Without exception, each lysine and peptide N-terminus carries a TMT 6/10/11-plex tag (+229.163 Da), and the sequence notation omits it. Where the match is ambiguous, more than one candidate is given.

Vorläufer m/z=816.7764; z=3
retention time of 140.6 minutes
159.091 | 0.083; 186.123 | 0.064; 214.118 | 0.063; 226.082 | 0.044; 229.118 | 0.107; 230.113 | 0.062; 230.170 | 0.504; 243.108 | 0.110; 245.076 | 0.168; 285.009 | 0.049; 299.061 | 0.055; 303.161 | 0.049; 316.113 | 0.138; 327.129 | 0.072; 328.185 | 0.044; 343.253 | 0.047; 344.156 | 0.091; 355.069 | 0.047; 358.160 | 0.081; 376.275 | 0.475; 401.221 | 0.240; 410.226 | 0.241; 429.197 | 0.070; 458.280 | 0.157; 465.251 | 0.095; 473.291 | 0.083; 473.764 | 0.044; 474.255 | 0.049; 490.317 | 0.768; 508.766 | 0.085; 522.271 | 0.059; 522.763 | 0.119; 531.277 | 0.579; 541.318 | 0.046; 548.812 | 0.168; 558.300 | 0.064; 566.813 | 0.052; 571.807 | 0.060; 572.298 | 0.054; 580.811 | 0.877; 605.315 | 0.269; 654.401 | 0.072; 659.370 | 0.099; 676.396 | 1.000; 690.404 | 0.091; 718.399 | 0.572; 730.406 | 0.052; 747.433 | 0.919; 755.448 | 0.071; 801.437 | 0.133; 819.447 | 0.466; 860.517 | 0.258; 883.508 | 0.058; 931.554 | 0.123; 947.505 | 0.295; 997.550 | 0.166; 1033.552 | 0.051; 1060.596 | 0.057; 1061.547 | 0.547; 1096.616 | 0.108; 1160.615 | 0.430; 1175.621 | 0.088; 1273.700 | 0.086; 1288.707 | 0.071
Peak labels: y1 376.275, y2 490.317, y3 676.396, y4 747.433, y5 860.517, y6 931.554, y7 1060.596, y8 1175.621, y9 1288.707, b1 343.253, b2 458.280, b3 605.315, b4 718.399, b5 819.447, b6 947.505, b7 1061.547, b8 1160.615, b9 1273.700, y2-NH3 473.291, y3-NH3 659.370, y4-NH3 730.406, b3-CH4SO 541.318, b4-CH4SO 654.401, b5-CH4SO 755.448, b5-H2O 801.437, b6-CH4SO 883.508, b7-CH4SO 997.550, b8-CH4SO 1096.616, a4 690.404, a7 1033.552, NV-CO internal 186.123, NV internal 214.118, ID internal 229.118, TQ internal 230.113, QN internal 243.108, DE internal 245.076, DEA internal 316.113, VID internal 328.185, TQN internal 344.156, IDE internal 358.160, IDEA internal 429.197, immonium W 159.091, whole tag 230.170
Putative peptide: LDM[Oxidation]ITQNVIDEAIAWNK
P(correct): 99%
Molecular formula: C103[13C]8H180N24[15N]2O33S | Theoretical neutral mass: 2447.3136 Da | Precursor error: -2.5 ppm | Bonds covered: 16 of 16 | Measured neutral mass: 2447.307 Da | Residues whose order the peaks leave open: none

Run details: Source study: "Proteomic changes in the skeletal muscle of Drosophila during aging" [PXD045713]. This sample is of Drosophila melanogaster origin. Conditions of this sample: run type: fraction series; strain: w1118; material: thorax (skeletal muscle), male; mixed conditions: age 1 week and 8 weeks; fraction: 2. Protease for the digest: trypsin. MS2 spectra: HCD, acquired on Orbitrap Fusion.